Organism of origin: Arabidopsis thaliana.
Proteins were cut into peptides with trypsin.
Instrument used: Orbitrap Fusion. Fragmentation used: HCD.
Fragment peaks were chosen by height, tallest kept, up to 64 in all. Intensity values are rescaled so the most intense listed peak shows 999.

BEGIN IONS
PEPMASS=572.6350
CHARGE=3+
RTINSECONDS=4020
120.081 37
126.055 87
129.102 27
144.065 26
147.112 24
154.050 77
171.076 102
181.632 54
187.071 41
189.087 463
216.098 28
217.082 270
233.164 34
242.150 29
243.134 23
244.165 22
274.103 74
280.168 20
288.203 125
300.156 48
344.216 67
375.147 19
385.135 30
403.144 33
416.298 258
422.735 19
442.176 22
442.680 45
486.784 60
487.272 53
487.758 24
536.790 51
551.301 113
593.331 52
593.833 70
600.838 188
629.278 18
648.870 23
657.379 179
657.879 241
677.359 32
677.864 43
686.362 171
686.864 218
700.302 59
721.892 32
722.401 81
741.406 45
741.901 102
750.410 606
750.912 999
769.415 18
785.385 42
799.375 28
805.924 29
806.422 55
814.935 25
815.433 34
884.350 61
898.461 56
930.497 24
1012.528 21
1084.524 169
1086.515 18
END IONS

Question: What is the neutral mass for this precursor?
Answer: Taking the proton mass 1.00728 off the m/z and then multiplying by 3 gives 1714.883 Da.

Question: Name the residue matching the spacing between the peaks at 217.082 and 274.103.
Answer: Observed difference: 57.021. Matching residue: glycine (G). Residue mass: 57.021.

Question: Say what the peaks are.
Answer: 129.102 (y(1)-H2O); 147.112 (y(1)); 187.071 (int EG); 189.087 (a(2)); 217.082 (b(2)); 243.134 (int EL); 274.103 (b(3)); 300.156 (int GEL); 344.216 (y(5)++); 385.135 (b(4)-H2O); 403.144 (b(4)); 416.298 (y(3)); 486.784 (y(8)++); 551.301 (y(9)++); 600.838 (y(10)++); 648.870 (y(11)-NH3++); 657.379 (y(11)++); 657.879 (y(11)++ 13C); 721.892 (y(12)++); 741.406 (y(13)-H2O++); 741.901 (y(13)-NH3++); 750.410 (y(13)++); 750.912 (y(13)++ 13C); 785.385 (b(14)++); 805.924 (y(14)-H2O++); 806.422 (y(14)-NH3++); 814.935 (y(14)++); 815.433 (y(14)++ 13C)

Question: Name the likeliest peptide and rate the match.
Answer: {"SEGELVEAVDRDLRK": 0.99}